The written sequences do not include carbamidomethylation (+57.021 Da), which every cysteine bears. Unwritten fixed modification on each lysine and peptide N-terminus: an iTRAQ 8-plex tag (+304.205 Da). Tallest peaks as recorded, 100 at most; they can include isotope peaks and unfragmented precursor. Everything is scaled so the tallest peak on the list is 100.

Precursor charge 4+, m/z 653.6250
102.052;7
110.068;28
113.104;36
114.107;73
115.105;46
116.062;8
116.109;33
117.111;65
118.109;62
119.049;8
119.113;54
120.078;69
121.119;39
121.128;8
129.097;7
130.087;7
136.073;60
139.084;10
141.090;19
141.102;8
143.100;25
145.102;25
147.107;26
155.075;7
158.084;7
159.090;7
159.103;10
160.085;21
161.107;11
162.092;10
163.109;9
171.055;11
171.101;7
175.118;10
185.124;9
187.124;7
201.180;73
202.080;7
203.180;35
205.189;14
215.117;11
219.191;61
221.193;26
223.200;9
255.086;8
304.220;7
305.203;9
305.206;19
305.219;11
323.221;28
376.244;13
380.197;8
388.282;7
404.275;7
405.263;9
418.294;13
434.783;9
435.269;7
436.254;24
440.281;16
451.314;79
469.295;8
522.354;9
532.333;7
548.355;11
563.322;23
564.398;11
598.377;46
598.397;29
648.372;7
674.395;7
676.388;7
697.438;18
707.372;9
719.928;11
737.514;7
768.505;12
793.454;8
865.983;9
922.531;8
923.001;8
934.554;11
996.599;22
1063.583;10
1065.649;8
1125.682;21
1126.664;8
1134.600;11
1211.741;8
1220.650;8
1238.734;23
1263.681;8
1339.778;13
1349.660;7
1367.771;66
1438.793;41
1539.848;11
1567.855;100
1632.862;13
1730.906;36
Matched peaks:
y1 +K 451.314
y2 +F 598.377
y3 +V 697.438
y4 +A 768.505
b1 +M 436.254
b2 2+ +K 434.783
b3 +Q 996.599
b4 2+ +E 563.322
b5 +L 1238.734
b6 +E 1367.771
b7 +A 1438.793
b8 +E 1567.855
b9 +Y 1730.906
b9 2+ 865.983
a6 1339.778
a8 1539.848
Imm-Y 136.073
tag reporter 113.104
tag reporter 114.107
tag reporter 115.105
tag reporter 116.109
tag reporter 117.111
tag reporter 118.109
tag reporter 119.113
tag reporter 121.119
Putative IDs:
- MKQELEAEYLAVFK	99%
Molecular formula: C99[13C]21H195N26[15N]3O32S
Precursor error: -5.7 ppm
Intensity explained: 49%
Bonds covered: 13 of 13
Protein match: Sorting nexin-5 (Snx5, Q9D8U8)
Location: 124-137
Protein's organism: Mus musculus
Residues whose order the peaks leave open: none

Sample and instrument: Material from Mus musculus was analysed. Sample conditions: material: cultured fibroblast cells; time: 24 h treatment; medium: DMEM with 10% fetal bovine serum; mixed in run: normal NIH-3T3 and Ras-transformed NIH-3T3 cells treated with vehicle (DMSO), geldanamycin, PU-H71 or pochoxime A. Protease used: trypsin. Instrument: TripleTOF 5600.